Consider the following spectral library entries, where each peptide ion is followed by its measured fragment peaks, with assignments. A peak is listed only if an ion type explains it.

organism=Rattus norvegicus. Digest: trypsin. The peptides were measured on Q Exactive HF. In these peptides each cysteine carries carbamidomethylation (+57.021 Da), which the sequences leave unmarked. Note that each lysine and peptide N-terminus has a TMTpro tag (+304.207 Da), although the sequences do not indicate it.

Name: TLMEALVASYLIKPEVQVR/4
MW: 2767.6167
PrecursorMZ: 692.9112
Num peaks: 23
136.076 9 imm(Y)
175.119 4 y1
305.214 6 cleaved tag
406.262 3 b1
501.313 6 y4
519.346 15 b2
546.393 3 internal-IK
650.387 20 b3
659.478 4 internal-LIK
727.410 50 y6
779.429 53 b4
850.466 100 b5
963.550 47 b6
1062.618 14 b7
1159.712 25 y7
1202.677 6 b9-H2O
1272.796 29 y8
1385.881 30 y9
1548.943 21 y10
1635.975 37 y11
1689.000 4 y12-H2O
1707.011 47 y12
1806.080 17 y13
Match confidence: 0.99